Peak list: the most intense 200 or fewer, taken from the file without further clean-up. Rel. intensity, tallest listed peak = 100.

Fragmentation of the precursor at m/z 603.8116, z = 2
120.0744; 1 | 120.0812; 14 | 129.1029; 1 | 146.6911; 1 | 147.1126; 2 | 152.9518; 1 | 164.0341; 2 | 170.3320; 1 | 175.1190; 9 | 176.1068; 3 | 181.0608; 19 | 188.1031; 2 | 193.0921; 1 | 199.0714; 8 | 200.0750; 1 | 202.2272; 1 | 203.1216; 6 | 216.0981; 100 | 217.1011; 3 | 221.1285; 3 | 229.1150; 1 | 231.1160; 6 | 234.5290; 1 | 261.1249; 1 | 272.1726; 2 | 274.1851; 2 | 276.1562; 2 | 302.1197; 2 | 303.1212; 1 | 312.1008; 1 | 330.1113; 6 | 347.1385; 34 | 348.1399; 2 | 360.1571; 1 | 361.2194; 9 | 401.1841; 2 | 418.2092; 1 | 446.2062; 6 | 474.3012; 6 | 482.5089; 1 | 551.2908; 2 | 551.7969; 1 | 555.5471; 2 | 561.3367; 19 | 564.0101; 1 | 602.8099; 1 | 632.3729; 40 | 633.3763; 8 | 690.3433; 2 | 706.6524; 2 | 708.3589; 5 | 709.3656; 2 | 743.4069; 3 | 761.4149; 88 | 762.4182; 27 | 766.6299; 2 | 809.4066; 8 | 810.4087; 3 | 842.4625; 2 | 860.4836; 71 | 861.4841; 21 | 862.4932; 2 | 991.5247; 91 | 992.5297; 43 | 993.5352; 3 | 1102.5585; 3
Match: SQMVEASLSVR
Estimated confidence: high
Modified residues: none | Chemical formula: C49H87N15O18S | Calculated monoisotopic mass: 1205.6074 Da | Mass error: +1.0 ppm | Share of listed intensity explained: 87% | Cleavages seen: 9 of 10 | Stretches of unproven order: S1-Q2
Fragment assignments:
216.10,b2
991.52,y9
761.41,y7
860.48,y8
992.53,y9 iso1
632.37,y6
347.14,b3
762.42,y7 iso1
861.48,y8 iso1
561.34,y5
175.12,y1
361.22,y3
633.38,y6 iso1
199.07,b2-NH3
446.21,b4
203.12,MV-CO internal
231.12,MV internal
330.11,b3-NH3
474.30,y4
1102.56,y10-NH3
217.10,b2 iso1
993.54,y9 iso2
743.41,y7-H2O
348.14,b3 iso1
862.49,y8 iso2
551.29,y10-H2O 2+
188.10,a2
274.19,y2
418.21,a4
360.16,MVE internal
551.80,y10-H2O 2+ iso1
200.08,b2-NH3 iso1

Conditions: Organism: Homo sapiens. Precursors were fragmented using HCD.